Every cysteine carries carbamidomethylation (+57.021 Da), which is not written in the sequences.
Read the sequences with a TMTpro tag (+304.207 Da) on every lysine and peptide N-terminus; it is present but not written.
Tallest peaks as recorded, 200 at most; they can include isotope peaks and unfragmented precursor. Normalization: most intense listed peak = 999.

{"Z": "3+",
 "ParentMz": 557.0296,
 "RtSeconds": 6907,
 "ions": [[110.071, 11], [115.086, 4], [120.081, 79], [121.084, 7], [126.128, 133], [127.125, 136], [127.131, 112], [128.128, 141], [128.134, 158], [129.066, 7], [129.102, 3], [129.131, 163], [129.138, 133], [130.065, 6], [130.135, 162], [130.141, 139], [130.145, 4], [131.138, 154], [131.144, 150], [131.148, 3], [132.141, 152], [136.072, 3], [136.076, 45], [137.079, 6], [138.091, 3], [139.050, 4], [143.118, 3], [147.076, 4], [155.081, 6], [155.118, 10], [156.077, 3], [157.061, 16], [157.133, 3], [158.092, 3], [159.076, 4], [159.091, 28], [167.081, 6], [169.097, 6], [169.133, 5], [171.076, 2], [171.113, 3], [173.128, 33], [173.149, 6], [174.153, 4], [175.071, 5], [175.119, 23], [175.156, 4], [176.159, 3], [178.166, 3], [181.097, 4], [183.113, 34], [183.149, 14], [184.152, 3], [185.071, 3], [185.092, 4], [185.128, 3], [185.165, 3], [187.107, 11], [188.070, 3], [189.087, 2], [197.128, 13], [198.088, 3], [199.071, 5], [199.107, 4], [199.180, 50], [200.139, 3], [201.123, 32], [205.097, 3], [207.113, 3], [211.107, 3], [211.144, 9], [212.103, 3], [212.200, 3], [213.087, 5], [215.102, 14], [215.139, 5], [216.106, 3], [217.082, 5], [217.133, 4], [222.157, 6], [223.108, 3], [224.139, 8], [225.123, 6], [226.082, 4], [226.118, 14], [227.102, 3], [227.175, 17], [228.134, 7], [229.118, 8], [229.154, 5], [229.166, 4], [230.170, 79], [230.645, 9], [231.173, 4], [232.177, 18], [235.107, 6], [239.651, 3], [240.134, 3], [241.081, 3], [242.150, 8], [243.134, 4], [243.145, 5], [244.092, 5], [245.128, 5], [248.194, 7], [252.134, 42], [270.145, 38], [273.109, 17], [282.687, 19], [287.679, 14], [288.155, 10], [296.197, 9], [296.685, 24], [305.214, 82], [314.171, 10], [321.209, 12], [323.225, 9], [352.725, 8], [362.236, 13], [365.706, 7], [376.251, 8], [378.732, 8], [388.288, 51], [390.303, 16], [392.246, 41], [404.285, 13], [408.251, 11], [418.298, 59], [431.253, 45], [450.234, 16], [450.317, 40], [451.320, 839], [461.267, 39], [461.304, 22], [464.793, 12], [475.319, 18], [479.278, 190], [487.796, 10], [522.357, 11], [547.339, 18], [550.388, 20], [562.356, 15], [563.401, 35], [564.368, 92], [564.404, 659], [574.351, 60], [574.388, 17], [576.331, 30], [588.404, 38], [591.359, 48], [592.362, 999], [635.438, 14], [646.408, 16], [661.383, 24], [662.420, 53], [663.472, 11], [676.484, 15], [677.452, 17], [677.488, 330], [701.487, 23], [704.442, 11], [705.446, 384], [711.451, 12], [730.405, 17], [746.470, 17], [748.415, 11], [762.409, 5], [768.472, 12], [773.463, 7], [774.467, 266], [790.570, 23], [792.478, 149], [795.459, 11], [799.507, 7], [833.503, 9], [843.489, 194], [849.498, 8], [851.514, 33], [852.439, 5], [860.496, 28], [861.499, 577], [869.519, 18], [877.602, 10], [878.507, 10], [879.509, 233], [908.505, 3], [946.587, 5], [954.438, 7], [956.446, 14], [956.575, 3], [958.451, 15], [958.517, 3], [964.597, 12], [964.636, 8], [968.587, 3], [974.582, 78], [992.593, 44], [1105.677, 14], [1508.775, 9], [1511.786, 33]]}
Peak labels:
451.320 y1 +K
564.404 y2 +L
677.488 y3 +L
790.570 y4 +I
877.602 y5 +S
964.636 y6 +S
392.246 b1 +S
479.278 b2 +S
592.362 b3 +I
705.446 b4 +I
792.478 b5 +S
879.509 b6 +S
992.593 b7 +I
1105.677 b8 +L
461.267 b2-H2O
574.351 b3-H2O
774.467 b5-H2O
861.499 b6-H2O
974.582 b7-H2O
564.368 a3
677.452 a4
851.514 a6
964.597 a7
147.076 int. SS-CO
157.061 int. SS-H2O
173.128 int. SI-CO
175.071 int. SS
183.113 int. SI-H2O
199.180 int. II-CO
201.123 int. SI
227.175 int. II
270.145 int. ISS-H2O
288.155 int. ISS
305.214 whole tag
126.128 tag reporter
127.125 tag reporter
127.131 tag reporter
128.128 tag reporter
128.134 tag reporter
129.131 tag reporter
129.138 tag reporter
130.135 tag reporter
130.141 tag reporter
130.145 tag reporter
131.138 tag reporter
131.144 tag reporter
131.148 tag reporter
132.141 tag reporter
Rank 1: SSIISSILLK (99%)
Modifications: only the fixed ones | Elemental formula: C64[13C]14H139N13[15N]4O21 | Calculated monoisotopic mass: 1668.0683 Da | Bond coverage: 9 of 9 | Taxon: Mus musculus | Measured neutral mass: 1668.067 Da

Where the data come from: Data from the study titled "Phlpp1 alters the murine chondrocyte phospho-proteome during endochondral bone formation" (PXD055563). The material is from Mus musculus. The sample: material: chondrocytes; extract: total protein (unenriched); fraction: 04. Protease used: trypsin. Instrument used: Orbitrap Fusion Lumos.